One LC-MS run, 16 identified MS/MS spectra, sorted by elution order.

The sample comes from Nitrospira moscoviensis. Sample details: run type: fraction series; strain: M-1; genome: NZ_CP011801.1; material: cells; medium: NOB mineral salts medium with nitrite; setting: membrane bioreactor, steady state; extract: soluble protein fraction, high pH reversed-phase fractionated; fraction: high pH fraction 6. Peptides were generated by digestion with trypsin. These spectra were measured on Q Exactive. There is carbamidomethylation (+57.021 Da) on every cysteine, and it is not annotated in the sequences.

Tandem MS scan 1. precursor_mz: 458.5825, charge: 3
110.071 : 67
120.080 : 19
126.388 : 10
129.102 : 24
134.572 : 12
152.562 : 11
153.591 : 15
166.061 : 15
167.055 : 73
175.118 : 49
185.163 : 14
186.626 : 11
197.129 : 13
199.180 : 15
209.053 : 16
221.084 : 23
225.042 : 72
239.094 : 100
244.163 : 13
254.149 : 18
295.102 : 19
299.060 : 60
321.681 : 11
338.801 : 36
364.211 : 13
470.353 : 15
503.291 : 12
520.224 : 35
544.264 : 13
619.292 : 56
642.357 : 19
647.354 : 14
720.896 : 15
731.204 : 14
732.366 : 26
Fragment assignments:
175.118: y1
520.224: y4
619.292: y5
642.357: b6
321.681: b6 2+
Plausible peptides: {"M[Oxidation]KPGVLIVNCAR": "90%"}
Molecular formula: C58H104N18O16S2 | Intensity explained: 18% | Bonds covered: 4 of 11 | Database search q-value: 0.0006 | Source protein: D-3-phosphoglycerate dehydrogenase (serA, A0A0K2GHQ9) | Protein's organism: Nitrospira moscoviensis

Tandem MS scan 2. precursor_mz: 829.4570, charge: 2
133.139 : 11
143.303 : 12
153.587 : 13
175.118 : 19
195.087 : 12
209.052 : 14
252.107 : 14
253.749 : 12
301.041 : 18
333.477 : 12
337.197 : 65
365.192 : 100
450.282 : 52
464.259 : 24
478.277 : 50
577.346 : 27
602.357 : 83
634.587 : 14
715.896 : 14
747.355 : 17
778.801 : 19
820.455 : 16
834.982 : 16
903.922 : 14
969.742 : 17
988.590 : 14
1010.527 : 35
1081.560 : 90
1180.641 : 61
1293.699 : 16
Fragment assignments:
175.118: y1
602.357: y6
1010.527: y10
1081.560: y11
1180.641: y12
715.896: y14 2+
365.192: b4
478.277: b5
577.346: b6
337.197: a4
450.282: a5
820.455: precursor-H2O 2+
195.087: internal GH
252.107: internal GGH
Plausible peptides: {"IGGHLVAGHVDGVGTIR": "90%"}
Molecular formula: C72H120N24O21 | Intensity explained: 72% | Bonds covered: 7 of 16 | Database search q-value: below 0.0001 | Source protein: Riboflavin synthase (ribE, A0A0K2GFF9) | Protein's organism: Nitrospira moscoviensis

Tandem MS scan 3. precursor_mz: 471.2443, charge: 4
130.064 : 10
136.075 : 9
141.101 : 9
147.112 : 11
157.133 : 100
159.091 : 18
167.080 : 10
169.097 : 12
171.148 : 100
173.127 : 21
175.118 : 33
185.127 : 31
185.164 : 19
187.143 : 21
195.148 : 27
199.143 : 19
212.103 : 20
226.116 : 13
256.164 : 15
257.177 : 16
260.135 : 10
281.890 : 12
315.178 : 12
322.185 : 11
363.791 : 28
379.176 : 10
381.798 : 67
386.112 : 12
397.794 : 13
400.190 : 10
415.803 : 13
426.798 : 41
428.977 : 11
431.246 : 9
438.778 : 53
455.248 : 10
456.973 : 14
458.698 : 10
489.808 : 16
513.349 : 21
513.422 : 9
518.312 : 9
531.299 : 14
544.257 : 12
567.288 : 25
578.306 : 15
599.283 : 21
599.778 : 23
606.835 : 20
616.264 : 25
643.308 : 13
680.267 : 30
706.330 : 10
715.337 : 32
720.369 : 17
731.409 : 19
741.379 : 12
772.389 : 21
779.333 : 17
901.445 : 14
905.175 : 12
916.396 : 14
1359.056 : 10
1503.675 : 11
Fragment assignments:
175.118: y1
379.176: y3
680.267: y6
779.333: y7
916.396: y8
458.698: y8 2+
599.283: y11 2+
199.143: b2
315.178: y3-CH4SO
616.264: y6-CH4SO
715.337: y7-CH4SO
567.288: y11-CH4SO 2+
171.148: a2
455.248: precursor-CH4SO 4+
Plausible peptides: {"VVPNKFPALHVEGDM[Oxidation]GR": "90%"}
Molecular formula: C83H132N24O24S | Intensity explained: 28% | Bonds covered: 7 of 16 | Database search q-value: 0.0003 | Source protein: Galactose-1-phosphate uridylyltransferase (galT, A0A0K2GGP8) | Protein's organism: Nitrospira moscoviensis

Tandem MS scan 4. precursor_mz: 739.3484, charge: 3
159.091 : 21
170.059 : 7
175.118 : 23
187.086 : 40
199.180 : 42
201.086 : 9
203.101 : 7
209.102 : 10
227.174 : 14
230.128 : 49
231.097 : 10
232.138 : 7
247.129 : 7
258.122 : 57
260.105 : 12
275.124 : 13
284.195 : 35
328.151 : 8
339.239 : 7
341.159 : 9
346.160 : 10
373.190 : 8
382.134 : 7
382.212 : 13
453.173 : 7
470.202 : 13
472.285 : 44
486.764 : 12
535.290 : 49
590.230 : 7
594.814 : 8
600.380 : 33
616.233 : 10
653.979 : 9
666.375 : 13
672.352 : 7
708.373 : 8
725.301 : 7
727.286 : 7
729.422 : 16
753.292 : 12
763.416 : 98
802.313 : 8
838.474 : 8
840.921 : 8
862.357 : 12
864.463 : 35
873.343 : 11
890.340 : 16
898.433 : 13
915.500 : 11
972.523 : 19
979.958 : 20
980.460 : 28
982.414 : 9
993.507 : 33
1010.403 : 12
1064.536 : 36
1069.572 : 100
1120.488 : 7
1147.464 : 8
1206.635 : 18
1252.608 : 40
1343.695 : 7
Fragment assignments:
175.118: y1
472.285: y4
600.380: y5
729.422: y6
915.500: y7
972.523: y8
486.764: y8 2+
1069.572: y9
535.290: y9 2+
1206.635: y10
1343.695: y11
672.352: y11 2+
840.921: y14 2+
898.433: y15 2+
979.958: y16 2+
258.122: b2
802.313: b6
873.343: b7
1010.403: b8
1147.464: b9
594.814: y10-H2O 2+
230.128: a2
982.414: a8
209.102: internal HA
247.129: internal HH-CO
275.124: internal HH
341.159: internal PGW
346.160: internal HAH
382.134: internal DEH
453.173: internal DEHA
470.202: internal PGWE
159.091: imm W
980.460: y16 2+ isotope
Plausible peptides: {"AWYDEHAHHPGWEKPSLR": "99%"}
Molecular formula: C102H138N30O27 | Intensity explained: 54% | Bonds covered: 13 of 17 | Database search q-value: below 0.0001 | Source protein: Nitrogen regulatory protein P-II (NITMOv2_3722, A0A0K2GGY9) | Protein's organism: Nitrospira moscoviensis
Probable co-eluting peptide: LIGMAETPPSLHGR, charge 2, m/z 739.89; its peaks: b2 227.174, y2 232.138, b3 284.195, y7 763.416, y8 864.463, y9 993.507, y10 1064.536, y12 1252.608

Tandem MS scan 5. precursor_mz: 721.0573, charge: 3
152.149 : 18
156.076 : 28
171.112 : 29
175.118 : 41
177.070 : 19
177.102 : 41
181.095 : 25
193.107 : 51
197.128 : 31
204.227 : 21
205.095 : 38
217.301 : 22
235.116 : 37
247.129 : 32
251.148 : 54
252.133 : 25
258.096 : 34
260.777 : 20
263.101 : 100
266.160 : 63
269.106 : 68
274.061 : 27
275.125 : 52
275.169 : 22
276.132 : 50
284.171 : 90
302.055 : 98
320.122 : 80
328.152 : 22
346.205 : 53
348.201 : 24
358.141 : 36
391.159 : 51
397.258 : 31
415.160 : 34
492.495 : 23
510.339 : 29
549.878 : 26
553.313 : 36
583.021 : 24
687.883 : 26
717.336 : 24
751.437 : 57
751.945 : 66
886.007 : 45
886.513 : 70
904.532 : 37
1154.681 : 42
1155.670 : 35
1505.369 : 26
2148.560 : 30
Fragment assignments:
284.171: y2
397.258: y3
510.339: y4
904.532: y8
1154.681: y10
751.437: y13 2+
886.007: y16 2+
276.132: b3
391.159: b4
266.160: y2-H2O
886.513: y8-H2O
320.122: internal GFD
348.201: internal PHL
751.945: y13 2+ isotope
Plausible peptides: {"AGFDPTAPHLHLGHTVLIHK": "90%"}
Molecular formula: C100H153N29O25 | Intensity explained: 36% | Bonds covered: 8 of 19 | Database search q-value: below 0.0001 | Source protein: Tyrosine--tRNA ligase (tyrS, A0A0K2GCB0) | Protein's organism: Nitrospira moscoviensis

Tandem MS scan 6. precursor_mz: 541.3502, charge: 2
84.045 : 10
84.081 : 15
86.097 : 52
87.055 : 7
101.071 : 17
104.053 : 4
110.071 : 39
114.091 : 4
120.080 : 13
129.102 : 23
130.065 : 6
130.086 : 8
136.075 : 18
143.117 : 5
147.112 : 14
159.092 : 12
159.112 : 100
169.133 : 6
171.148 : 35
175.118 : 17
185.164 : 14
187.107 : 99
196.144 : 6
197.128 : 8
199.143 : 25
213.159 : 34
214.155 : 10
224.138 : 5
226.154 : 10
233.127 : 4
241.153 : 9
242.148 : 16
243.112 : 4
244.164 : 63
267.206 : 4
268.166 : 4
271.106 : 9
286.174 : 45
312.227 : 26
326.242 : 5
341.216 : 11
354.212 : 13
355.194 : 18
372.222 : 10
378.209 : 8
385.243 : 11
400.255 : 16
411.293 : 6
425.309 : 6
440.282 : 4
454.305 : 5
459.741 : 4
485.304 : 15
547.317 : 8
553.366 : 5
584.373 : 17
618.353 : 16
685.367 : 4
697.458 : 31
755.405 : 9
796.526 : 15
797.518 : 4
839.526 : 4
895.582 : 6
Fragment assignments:
147.112: y1
244.164: y2
372.222: y3
485.304: y4
584.373: y5
697.458: y6
796.526: y7
187.107: b2
286.174: b3
385.243: b4
129.102: y1-H2O
130.086: y1-NH3
226.154: y2-H2O
354.212: y3-H2O
355.194: y3-NH3
268.166: b3-H2O
159.112: a2
171.148: internal VV-CO
185.164: internal VL-CO
199.143: internal VV
213.159: internal VL
214.155: internal LQ-CO
242.148: internal LQ
312.227: internal VVL
326.242: internal LVL
341.216: internal VLQ
411.293: internal VVVL
425.309: internal VLVL
84.045: imm Q-NH3
84.081: imm K-NH3
86.097: imm L/I
101.071: imm Q
Plausible peptides: {"SVVVLVLQPK": "99%"}
Molecular formula: C51H92N12O13 | Intensity explained: 74% | Bonds covered: 8 of 9 | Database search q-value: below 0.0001 | Source protein: Glycogen operon protein GlgX-like protein (glgX, A0A0K2GH55) | Protein's organism: Nitrospira moscoviensis

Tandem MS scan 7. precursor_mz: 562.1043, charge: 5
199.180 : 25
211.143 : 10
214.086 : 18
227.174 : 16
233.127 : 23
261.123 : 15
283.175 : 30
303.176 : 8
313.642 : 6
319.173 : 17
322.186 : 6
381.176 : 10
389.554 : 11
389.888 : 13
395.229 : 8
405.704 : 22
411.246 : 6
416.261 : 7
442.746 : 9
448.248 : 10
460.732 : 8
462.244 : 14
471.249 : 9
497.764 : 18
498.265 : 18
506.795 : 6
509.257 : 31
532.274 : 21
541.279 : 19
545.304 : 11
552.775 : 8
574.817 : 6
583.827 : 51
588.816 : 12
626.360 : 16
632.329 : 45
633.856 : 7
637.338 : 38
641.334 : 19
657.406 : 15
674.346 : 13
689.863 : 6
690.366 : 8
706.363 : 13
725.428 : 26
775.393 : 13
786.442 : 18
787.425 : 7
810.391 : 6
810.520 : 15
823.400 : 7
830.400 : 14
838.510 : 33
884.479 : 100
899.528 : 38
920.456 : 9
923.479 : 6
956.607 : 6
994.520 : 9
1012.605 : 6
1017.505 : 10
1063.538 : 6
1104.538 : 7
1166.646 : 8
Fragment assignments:
303.176: y2
416.261: y3
545.304: y4
674.346: y5
787.425: y6
884.479: y7
442.746: y7 2+
506.795: y8 2+
1166.646: y10
583.827: y10 2+
389.554: y10 3+
322.186: b3
810.391: b7
405.704: b7 2+
923.479: b8
462.244: b8 2+
994.520: b9
497.764: b9 2+
541.279: b10 2+
641.334: b12 2+
689.863: b13 2+
574.817: y10-H2O 2+
1063.538: b10-H2O
532.274: b10-H2O 2+
588.816: b11-H2O 2+
632.329: b12-H2O 2+
211.143: internal PI
233.127: internal PY-CO
261.123: internal PY
283.175: internal PGK
389.888: y10 3+ isotope
498.265: b9 2+ isotope
690.366: b13 2+ isotope
Plausible peptides: {"ALHVHHDIASLSPYVPGKPIEELQR": "99%"}
Molecular formula: C127H200N36O36 | Intensity explained: 55% | Bonds covered: 15 of 24 | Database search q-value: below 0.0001 | Source protein: Histidinol-phosphate aminotransferase (hisC, A0A0K2G736) | Protein's organism: Nitrospira moscoviensis
Probable co-eluting peptide: LNRIEVLPPISPPADPEHVR, charge 4, m/z 563.06; its peaks: y3 411.246, b5 626.360, y5 637.338, b6 725.428, y7 823.400, b7 838.510, y8 920.456, y9 1017.505, y10 1104.538

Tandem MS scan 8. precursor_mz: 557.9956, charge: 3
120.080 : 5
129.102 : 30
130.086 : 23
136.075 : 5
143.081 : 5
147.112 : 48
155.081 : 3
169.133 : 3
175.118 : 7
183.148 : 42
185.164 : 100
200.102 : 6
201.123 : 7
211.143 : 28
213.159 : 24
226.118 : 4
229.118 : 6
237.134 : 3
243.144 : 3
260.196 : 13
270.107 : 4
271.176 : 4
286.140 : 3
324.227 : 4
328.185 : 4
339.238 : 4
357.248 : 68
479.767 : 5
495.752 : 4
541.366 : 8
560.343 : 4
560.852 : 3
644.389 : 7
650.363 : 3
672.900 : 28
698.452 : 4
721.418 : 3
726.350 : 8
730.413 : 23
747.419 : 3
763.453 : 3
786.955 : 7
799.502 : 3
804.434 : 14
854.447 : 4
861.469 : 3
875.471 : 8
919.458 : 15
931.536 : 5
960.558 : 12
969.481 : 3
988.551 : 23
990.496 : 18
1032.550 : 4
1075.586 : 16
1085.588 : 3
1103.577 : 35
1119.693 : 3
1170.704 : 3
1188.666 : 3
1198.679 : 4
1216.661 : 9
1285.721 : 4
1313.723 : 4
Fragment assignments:
147.112: y1
260.196: y2
357.248: y3
541.366: y5
1119.693: y10
560.343: y10 2+
644.389: y12 2+
672.900: y13 2+
730.413: y14 2+
786.955: y15 2+
213.159: b2
328.185: b3
129.102: y1-H2O
130.086: y1-NH3
339.238: y3-H2O
185.164: a2
155.081: internal GP
183.148: internal PL-CO
201.123: internal LD-CO
211.143: internal PL
226.118: internal GPA
229.118: internal LD
270.107: internal DGP
286.140: internal LDG
324.227: internal LPI
650.363: internal PRPLDA
Plausible peptides: {"VLDGPAPRPLDALPIK": "99%"}
Molecular formula: C77H130N20O21 | Intensity explained: 65% | Bonds covered: 9 of 15 | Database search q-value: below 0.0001 | Source protein: Putative Quinol-cytochrome c reductase, FeS subunit, modulated with PRC-barrel (Modular protein) (NITMOv2_0734, A0A0K2G8A8) | Protein's organism: Nitrospira moscoviensis

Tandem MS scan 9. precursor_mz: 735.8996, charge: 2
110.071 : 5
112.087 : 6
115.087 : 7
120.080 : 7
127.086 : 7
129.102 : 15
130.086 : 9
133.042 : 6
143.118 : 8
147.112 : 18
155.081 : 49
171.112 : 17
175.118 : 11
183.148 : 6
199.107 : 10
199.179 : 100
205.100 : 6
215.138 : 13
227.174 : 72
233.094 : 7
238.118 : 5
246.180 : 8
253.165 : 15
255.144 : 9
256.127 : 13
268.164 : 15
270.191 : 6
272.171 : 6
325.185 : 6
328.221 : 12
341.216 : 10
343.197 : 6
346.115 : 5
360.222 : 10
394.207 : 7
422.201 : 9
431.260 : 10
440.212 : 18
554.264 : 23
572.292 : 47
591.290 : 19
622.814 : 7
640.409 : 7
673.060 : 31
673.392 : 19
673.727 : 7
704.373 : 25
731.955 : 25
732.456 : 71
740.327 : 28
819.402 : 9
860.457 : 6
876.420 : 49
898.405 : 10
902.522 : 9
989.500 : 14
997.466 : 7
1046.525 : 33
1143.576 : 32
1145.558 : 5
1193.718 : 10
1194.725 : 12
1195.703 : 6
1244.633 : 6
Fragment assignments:
147.112: y1
246.180: y2
360.222: y3
431.260: y4
591.290: y5
704.373: y6
819.402: y7
876.420: y8
989.500: y9
1046.525: y10
1143.576: y11
572.292: y11 2+
1244.633: y12
622.814: y12 2+
227.174: b2
328.221: b3
129.102: y1-H2O
130.086: y1-NH3
343.197: y3-NH3
199.179: a2
127.086: internal PG-CO
143.118: internal GL-CO
155.081: internal PG
171.112: internal GL
199.107: internal TP
215.138: internal IT
238.118: internal TPG-H2O
256.127: internal TPG
268.164: internal PGL
325.185: internal PGLG
346.115: internal CAN
440.212: internal PGLGD
133.042: imm C(cam)
Plausible peptides: {"LITPGLGDLCANVK": "99%"}
Molecular formula: C64H111N17O20S | Intensity explained: 63% | Bonds covered: 12 of 13 | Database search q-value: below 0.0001 | Source protein: 2-dehydropantoate 2-reductase (NITMOv2_2466, A0A0K2GDD7) | Protein's organism: Nitrospira moscoviensis
Probable co-eluting peptide: ADGRGPADIRPITIEVGVLPR, charge 3, m/z 734.75; its peaks: y1 175.118, y2 272.171, b6 554.264, y6 640.409, b8 740.327, y11 1193.718

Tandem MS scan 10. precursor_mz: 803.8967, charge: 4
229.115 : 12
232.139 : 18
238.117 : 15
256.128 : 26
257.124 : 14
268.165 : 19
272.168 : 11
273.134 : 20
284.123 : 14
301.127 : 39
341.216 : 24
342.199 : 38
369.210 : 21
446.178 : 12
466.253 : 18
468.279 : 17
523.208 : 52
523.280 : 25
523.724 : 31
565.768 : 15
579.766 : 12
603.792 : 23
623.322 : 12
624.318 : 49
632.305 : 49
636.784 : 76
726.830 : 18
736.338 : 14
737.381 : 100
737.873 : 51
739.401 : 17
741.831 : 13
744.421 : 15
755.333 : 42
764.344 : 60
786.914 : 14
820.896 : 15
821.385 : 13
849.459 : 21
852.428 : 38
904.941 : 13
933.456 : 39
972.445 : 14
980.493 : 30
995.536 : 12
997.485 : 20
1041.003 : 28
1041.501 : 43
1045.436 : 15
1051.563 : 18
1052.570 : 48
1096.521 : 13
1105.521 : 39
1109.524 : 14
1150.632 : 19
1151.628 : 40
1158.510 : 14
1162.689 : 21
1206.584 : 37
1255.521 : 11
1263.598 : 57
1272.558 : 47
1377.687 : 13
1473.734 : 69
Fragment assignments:
232.139: y2
466.253: y4
523.280: y5
624.318: y6
369.210: y7 2+
852.428: y8
980.493: y9
1109.524: y10
1206.584: y11
603.792: y11 2+
1263.598: y12
632.305: y12 2+
1473.734: y14
737.381: y14 2+
786.914: y15 2+
301.127: b2
1045.436: b8
1158.510: b9
579.766: b9 2+
1272.558: b10
636.784: b10 2+
764.344: b13 2+
820.896: b14 2+
446.178: b3-H2O
1255.521: b10-NH3
726.830: b12-H2O 2+
755.333: b13-H2O 2+
273.134: a2
229.115: internal DI
238.117: internal PTG-H2O
256.128: internal PTG
268.165: internal PIG
284.123: internal GPE
468.279: internal PTGIV
Plausible peptides: {"HYYITHDDINPTGIVPIGPEQDLTGPHGR": "99%"}
Molecular formula: C143H214N40O45 | Intensity explained: 59% | Bonds covered: 17 of 28 | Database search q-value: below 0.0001 | Source protein: S-transferase (yqjG, A0A0K2GH94) | Protein's organism: Nitrospira moscoviensis

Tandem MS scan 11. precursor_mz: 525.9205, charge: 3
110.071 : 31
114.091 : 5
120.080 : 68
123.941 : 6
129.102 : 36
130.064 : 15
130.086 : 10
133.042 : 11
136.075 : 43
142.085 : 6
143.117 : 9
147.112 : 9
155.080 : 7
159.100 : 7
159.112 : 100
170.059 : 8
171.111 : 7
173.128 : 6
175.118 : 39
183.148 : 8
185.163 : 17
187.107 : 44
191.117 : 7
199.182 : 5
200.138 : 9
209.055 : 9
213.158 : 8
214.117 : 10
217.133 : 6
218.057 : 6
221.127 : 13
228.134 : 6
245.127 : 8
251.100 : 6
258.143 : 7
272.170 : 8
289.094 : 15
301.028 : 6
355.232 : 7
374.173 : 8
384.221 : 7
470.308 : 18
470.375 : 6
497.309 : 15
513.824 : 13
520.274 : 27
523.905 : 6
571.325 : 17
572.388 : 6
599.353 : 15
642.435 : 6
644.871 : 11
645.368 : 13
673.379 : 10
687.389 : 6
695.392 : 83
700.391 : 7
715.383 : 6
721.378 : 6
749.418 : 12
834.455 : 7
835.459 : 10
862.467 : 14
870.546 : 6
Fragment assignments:
147.112: y1
520.274: y4
749.418: y6
218.057: b2
289.094: b3
129.102: y1-H2O
130.086: y1-NH3
258.143: y2-H2O
133.042: a1
120.080: imm F
136.075: imm Y
Plausible peptides: {"CGAFDYITKPFEK": "90%"}
Molecular formula: C73H106N16O21S | Intensity explained: 25% | Bonds covered: 5 of 12 | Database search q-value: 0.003 | Source protein: Sigma54 dependent transcriptional regulator (NITMOv2_4539, A0A0K2GIZ2) | Protein's organism: Nitrospira moscoviensis

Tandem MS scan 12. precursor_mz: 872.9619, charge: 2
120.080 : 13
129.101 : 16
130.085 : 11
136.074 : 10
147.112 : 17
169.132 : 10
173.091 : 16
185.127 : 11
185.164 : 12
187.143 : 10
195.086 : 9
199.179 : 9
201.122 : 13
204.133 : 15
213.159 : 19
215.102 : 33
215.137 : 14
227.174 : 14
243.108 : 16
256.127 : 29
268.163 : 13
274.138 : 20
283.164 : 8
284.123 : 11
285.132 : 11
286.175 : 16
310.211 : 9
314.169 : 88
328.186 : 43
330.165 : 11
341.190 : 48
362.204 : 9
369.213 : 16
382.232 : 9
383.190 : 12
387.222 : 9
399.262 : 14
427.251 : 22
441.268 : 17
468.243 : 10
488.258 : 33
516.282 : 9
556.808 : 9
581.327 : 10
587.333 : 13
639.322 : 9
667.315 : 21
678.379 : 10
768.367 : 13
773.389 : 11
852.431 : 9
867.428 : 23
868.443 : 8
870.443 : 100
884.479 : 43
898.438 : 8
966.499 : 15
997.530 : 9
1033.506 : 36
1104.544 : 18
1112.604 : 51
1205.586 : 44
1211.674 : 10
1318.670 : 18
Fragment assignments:
147.112: y1
204.133: y2
341.190: y3
488.258: y4
587.333: y5
773.389: y7
870.443: y8
1033.506: y9
1104.544: y10
1205.586: y11
1318.670: y12
215.102: b2
314.169: b3
427.251: b4
129.101: y1-H2O
130.085: y1-NH3
852.431: y8-H2O
286.175: a3
173.091: internal TA
185.164: internal VL-CO
187.143: internal LT-CO
195.086: internal HG
199.179: internal LL-CO
213.159: internal VL
215.137: internal LT
227.174: internal LL
284.123: internal PGE
285.132: internal FH
328.186: internal DVL
383.190: internal PGEV
441.268: internal DVLL
667.315: internal PGEVFH
120.080: imm F
136.074: imm Y
Plausible peptides: {"VDVLLTAYPGEVFHGK": "99%"}
Molecular formula: C82H125N19O23 | Intensity explained: 65% | Bonds covered: 13 of 15 | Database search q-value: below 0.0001 | Source protein: Putative Heavy metal efflux system, membrane fusion protein (NITMOv2_2615, A0A0K2GDK0) | Protein's organism: Nitrospira moscoviensis

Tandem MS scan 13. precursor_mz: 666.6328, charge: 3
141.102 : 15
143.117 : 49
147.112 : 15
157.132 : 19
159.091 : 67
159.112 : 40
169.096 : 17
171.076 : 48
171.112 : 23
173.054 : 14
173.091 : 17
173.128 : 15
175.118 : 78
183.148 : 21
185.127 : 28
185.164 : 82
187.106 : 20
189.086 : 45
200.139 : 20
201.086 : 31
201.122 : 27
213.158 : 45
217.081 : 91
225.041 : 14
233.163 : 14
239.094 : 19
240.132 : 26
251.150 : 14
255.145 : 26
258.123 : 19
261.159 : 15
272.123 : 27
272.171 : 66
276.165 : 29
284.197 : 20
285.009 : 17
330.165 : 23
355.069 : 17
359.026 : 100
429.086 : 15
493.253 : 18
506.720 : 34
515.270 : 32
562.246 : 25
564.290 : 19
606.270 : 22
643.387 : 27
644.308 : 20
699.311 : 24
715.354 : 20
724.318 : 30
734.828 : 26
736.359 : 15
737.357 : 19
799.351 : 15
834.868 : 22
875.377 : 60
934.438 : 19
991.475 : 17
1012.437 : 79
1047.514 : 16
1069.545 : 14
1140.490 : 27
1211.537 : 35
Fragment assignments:
175.118: y1
272.171: y2
515.270: y4
644.308: y5
715.354: y6
875.377: y7
1012.437: y8
506.720: y8 2+
1140.490: y9
1211.537: y10
606.270: y10 2+
699.311: y11 2+
734.828: y12 2+
799.351: y13 2+
834.868: y14 2+
217.081: b2
330.165: b3
255.145: y2-NH3
562.246: y9-NH3 2+
189.086: a2
157.132: internal IA-CO
173.091: internal AE-CO
185.127: internal IA
201.086: internal AE
258.123: internal AW
272.123: internal AEA
159.091: imm W
Plausible peptides: {"TDIAEAWAQHCAEGWPR": "99%"}
Molecular formula: C87H124N26O27S | Intensity explained: 51% | Bonds covered: 14 of 16 | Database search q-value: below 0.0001 | Source protein: Uncharacterized protein (NITMOv2_0370, A0A0K2G750) | Protein's organism: Nitrospira moscoviensis

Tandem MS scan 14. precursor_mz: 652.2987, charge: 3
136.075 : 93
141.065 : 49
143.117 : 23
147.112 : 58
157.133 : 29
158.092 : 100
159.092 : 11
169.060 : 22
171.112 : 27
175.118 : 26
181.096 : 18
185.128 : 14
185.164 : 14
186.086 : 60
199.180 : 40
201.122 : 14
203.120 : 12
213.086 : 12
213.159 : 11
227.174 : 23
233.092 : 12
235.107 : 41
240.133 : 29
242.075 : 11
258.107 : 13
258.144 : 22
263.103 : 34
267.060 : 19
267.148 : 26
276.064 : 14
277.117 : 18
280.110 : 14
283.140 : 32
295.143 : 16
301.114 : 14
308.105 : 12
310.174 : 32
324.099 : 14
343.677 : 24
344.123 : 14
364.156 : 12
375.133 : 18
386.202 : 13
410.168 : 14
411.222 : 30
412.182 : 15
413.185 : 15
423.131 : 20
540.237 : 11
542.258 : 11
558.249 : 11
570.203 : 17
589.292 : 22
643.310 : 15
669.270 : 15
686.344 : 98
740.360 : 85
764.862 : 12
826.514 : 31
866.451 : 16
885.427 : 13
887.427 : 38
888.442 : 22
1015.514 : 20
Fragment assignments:
147.112: y1
310.174: y2
411.222: y3
542.258: y4
643.310: y5
740.360: y6
887.427: y7
1015.514: y8
186.086: b2
301.114: b3
169.060: b2-NH3
158.092: a2
410.168: internal DFF
136.075: imm Y
Plausible peptides: {"NADFFDTEKFPTMTYK": "99%"}
Molecular formula: C90H127N19O28S | Intensity explained: 36% | Bonds covered: 10 of 15 | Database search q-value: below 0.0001 | Source protein: Lipid/polyisoprenoid-binding YceI-like domain-containing protein (NITMOv2_4544, A0A0K2GIZ7) | Protein's organism: Nitrospira moscoviensis

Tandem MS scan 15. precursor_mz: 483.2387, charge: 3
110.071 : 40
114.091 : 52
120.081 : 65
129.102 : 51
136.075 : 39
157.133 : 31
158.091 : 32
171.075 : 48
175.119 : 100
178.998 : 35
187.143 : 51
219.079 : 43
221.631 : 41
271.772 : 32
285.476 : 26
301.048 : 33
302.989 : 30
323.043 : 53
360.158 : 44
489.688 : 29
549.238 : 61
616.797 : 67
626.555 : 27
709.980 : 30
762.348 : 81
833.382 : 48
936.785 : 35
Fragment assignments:
175.119: y1
549.238: y4
762.348: y7
833.382: y8
360.158: b3
158.091: y1-NH3
219.079: a2
Plausible peptides: {"DMLAAIAGGVENMR": "90%"}
Molecular formula: C59H102N18O20S2 | Intensity explained: 33% | Bonds covered: 5 of 13 | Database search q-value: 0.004 | Source protein: HIRAN domain family (NITMOv2_1463, A0A0K2GAB7) | Protein's organism: Nitrospira moscoviensis

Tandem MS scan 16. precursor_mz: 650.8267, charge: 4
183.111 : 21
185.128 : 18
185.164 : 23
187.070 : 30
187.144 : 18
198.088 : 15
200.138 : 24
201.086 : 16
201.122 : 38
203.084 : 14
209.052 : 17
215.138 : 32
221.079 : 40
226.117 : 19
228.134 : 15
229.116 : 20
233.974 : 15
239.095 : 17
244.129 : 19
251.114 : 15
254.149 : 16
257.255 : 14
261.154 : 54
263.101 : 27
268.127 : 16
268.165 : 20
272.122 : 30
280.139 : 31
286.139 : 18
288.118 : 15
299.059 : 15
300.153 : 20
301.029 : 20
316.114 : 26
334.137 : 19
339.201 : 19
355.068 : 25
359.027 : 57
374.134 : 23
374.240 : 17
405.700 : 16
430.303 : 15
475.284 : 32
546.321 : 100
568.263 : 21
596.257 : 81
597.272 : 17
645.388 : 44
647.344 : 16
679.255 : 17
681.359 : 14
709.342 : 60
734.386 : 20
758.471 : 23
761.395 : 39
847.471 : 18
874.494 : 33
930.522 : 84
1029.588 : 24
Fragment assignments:
261.154: y2
374.240: y3
475.284: y4
546.321: y5
645.388: y6
758.471: y7
930.522: y9
1029.588: y10
280.139: b3
596.257: b7
709.342: b8
405.700: b9 2+
244.129: y2-NH3
568.263: a7
272.122: internal VGD
286.139: internal GDL
288.118: internal TGE
300.153: internal DAL
316.114: internal GEE
334.137: internal FDA
Plausible peptides: {"AAHAGMGITGEEFDALVGDLVATLNK": "90%"}
Molecular formula: C113H182N30O38S | Intensity explained: 46% | Bonds covered: 12 of 25 | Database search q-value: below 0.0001 | Source protein: Hemoglobin-like protein HbN (Modular protein) (Modular protein) (NITMOv2_4131, A0A0K2GHS1) | Protein's organism: Nitrospira moscoviensis